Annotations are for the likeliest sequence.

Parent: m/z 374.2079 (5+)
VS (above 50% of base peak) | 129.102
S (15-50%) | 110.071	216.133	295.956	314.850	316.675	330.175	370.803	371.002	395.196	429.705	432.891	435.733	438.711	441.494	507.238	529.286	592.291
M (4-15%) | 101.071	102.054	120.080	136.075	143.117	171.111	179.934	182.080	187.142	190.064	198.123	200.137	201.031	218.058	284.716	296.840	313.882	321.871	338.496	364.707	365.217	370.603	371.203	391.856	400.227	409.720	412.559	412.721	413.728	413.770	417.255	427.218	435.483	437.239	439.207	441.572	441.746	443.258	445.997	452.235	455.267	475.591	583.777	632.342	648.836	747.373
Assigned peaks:
417.255,y3
632.342,y5
316.675,y5++
747.373,y6
438.711,y7++
507.238,y8++
338.496,y8+++
592.291,y10++
395.196,y10+++
648.836,y11++
432.891,y11+++
475.591,y12+++
216.133,b2
330.175,b3
443.258,b4
412.559,b11+++
441.572,b12+++
129.102,y1-H2O
400.227,y3-NH3
429.705,y7-H2O++
583.777,y10-NH3++
198.123,b2-H2O
370.603,p-H2O^5
370.803,p-NH3^5
143.117,int LG-CO
171.111,int LG
101.071,imm Q
102.054,imm E
110.071,imm H
371.002,p-NH3^5 isotope
371.203,p-NH3^5 2nd isotope
Putative IDs:
- SKNIKLGIHEDSQNRK | 0.99
Modified residues: none | Formula: C78H135N27O26 | Calculated mass: 1866.0072 Da | Mass error: -2.2 ppm | Explained intensity: 61% | Cleavages seen: 11 of 15 | Species: Homo sapiens

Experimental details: Sample species: Homo sapiens. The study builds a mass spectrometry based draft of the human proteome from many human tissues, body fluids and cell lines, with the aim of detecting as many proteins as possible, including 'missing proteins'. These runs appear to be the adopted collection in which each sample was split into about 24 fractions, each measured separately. Fragment ions were generated by HCD.